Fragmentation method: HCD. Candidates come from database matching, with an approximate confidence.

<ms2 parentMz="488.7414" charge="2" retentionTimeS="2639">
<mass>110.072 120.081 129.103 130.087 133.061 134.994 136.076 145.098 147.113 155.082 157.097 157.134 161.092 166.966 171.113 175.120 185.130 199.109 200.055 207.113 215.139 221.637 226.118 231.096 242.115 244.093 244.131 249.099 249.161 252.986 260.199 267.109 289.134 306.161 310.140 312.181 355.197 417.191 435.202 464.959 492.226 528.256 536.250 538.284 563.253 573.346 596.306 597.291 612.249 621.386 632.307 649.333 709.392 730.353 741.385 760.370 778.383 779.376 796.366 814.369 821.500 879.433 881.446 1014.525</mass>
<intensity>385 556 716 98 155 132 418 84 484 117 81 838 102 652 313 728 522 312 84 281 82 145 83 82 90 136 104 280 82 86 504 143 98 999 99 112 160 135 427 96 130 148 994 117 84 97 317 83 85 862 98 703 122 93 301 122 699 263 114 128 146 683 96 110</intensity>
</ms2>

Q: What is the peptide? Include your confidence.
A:
  PTELTEMR (confident)

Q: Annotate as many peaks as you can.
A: 175.120 y1; 306.161 y2; 435.202 y3; 536.250 y4; 649.333 y5; 778.383 y6; 879.433 y7; 199.109 b2; 289.134 y2-NH3; 417.191 y3-H2O; 632.307 y5-NH3; 760.370 y6-H2O; 310.140 b3-H2O; 171.113 a2

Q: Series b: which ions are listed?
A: b2.

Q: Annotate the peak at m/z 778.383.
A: The peak at m/z 778.383 comes from y6, that is, the last 6 residues (ELTEMR), charge 1+.